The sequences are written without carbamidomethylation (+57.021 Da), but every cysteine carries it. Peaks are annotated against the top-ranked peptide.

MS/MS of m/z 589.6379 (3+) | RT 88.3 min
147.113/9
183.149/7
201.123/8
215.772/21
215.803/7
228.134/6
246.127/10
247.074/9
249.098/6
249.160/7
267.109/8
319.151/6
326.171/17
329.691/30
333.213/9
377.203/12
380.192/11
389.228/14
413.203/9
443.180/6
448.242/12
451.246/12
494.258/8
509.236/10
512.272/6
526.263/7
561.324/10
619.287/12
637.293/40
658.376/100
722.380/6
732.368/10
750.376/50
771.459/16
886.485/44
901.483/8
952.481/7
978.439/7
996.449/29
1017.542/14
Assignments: y6 = 658.376; b6 = 750.376; y8 = 886.485; b5 = 637.293; y6(2+) = 329.691; b8 = 996.449; int. DLP = 326.171; y7 = 771.459; b5-18 = 619.287; y4 = 448.242; b3 = 380.192; b4 = 509.236; b6-18 = 732.368; y5 = 561.324; y3 = 333.213; y1 = 147.113; int. MD = 247.074; int. PLDS = 413.203; b2 = 267.109; b8-18 = 978.439; b5(2+) = 319.151; int. PLDSV = 512.272; b2-18 = 249.098; a6 = 722.380
Peptide call: EHLEQLMDLPLDSVK (0.99)
PTMs: none
Monoisotopic mass: 1765.8920 Da
Cleavages seen: 12 of 14
Protein: Niban apoptosis regulator 1 (NIBAN1, F1N2F1)

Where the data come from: Sample species: Bos taurus. Sample details: material: testes parenchyma. The proteins had been digested by trypsin. MS/MS on Q Exactive, fragmentation by HCD.